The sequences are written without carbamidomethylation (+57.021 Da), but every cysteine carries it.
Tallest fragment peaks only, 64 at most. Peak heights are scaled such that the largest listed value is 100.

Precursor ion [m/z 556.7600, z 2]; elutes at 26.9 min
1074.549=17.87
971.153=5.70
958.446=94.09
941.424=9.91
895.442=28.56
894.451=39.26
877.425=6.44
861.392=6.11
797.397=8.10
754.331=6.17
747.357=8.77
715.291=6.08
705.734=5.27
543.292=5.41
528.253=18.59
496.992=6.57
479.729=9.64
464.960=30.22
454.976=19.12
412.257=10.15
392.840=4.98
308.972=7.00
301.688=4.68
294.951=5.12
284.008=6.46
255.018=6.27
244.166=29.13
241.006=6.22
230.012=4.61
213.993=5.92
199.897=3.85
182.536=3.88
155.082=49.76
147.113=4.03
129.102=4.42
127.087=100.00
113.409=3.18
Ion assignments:
a_2 127.09
y_1-H2O 129.10
y_1 147.11
b_2 155.08
y_2 244.17
y_4 412.26
y_9^2 479.73
y_10^2 528.25
y_5 543.29
y_7 747.36
y_8-CH4SO 797.40
y_8 861.39
y_9-CH4SO 894.45
y_9-NH3 941.42
y_9 958.45
Candidates:
- GPPNGM(ox)MPAPK [favoured, 75%]
- GPPNGMM(ox)PAPK [outside chance, 15%]
The doubt is over which residue is modified.
From protein: E3 SUMO-protein ligase CBX4 (CBX4, O00257) | Residues: 228-238 | Measured neutral mass: 1111.505 Da

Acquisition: organism=Homo sapiens. The digest was prepared with trypsin. Which fragmentation method? HCD.